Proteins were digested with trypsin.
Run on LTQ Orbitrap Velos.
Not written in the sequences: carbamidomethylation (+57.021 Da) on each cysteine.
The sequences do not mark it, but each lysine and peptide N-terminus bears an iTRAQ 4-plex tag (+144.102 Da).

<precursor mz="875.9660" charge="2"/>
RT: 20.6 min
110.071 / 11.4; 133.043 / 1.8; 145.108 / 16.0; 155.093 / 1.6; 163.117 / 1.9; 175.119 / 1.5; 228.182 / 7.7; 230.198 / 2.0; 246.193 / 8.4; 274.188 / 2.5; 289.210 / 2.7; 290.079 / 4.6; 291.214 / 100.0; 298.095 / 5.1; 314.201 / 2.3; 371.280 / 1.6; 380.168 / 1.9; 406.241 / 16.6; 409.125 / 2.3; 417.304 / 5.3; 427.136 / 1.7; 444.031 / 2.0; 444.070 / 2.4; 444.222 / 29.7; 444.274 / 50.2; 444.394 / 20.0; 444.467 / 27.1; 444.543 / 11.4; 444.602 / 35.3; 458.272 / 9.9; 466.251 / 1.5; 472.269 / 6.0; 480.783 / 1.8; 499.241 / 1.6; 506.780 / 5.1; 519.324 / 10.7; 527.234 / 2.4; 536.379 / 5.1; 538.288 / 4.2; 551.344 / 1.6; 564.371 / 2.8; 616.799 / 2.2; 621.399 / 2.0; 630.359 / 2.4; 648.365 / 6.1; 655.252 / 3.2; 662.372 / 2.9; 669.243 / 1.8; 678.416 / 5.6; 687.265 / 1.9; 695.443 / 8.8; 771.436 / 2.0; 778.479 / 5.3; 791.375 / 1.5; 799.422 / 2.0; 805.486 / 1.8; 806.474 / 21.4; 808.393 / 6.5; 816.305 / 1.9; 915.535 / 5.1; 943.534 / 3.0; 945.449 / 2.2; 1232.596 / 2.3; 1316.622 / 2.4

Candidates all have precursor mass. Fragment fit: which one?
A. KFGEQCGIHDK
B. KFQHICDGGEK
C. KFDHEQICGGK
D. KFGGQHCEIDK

D. Compare the matched b and y ions: 5 for A, 3 for B, 3 for C and 15 for D.

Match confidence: 99%
Peak labels: 110.071: imm(H) | 133.043: imm(C(cam)) | 145.108: intact tag | 274.188: y_1-NH3 | 290.079: CE internal | 291.214: y_1 | 298.095: HC internal | 380.168: GGQH internal | 406.241: y_2 | 409.125: HCE-H2O internal | 417.304: b_1 | 427.136: HCE internal | 472.269: b_6++ | 519.324: y_3 | 536.379: a_2 | 564.371: b_2 | 616.799: b_8++ | 621.399: b_3 | 630.359: y_4-H2O | 648.365: y_4 | 678.416: b_4 | 778.479: a_5 | 791.375: y_5-NH3 | 806.474: b_5 | 808.393: y_5 | 915.535: a_6 | 943.534: b_6 | 945.449: y_6 | 1232.596: b_8 | 1316.622: y_10-H2O